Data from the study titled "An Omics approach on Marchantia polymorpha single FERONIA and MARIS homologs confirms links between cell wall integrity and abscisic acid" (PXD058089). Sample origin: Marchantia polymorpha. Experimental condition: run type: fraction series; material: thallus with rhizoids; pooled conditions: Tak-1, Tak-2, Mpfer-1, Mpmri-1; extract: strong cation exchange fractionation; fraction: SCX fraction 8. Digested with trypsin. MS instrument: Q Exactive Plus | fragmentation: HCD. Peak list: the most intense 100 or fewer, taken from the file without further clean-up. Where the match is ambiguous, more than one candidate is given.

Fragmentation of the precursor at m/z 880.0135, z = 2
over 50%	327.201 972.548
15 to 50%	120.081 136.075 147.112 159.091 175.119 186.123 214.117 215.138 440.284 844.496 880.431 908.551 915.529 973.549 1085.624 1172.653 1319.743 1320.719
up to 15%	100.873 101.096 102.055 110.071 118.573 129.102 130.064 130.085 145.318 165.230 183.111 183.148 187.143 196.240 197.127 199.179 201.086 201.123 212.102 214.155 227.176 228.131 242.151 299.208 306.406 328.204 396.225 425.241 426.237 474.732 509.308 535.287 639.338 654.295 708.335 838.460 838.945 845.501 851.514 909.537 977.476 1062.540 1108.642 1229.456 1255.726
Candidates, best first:
1. NVLIFSIGAPVLAM(ox)VAK (confidence 99%)
PTMs: oxidation on M14 | Chemical formula: C82H139N19O21S | Calculated mass: 1758.0114 Da | Bond coverage: 10 of 16 | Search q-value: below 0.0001 | Stretches of unproven order: N1-V2, P10-L12, A13-A16
Explained peaks:
immonium F: 120.081
y1-H2O: 129.102
y1-NH3: 130.085
y1: 147.112
a2: 186.123
internal-PV: 197.127
internal-LI-CO: 199.179
y2-NH3: 201.123
b2: 214.117
internal-LI: 227.176
internal-IGA: 242.151
a3: 299.208
b3: 327.201
b3 M+1: 328.204
b4: 440.284
y5: 535.287
b8: 844.496
b8 M+1: 845.501
y10-CH4SO: 908.551
b9: 915.529
y10: 972.548
y10 M+1: 973.549
y11: 1085.624
y12: 1172.653
y13-CH4SO: 1255.726
y13: 1319.743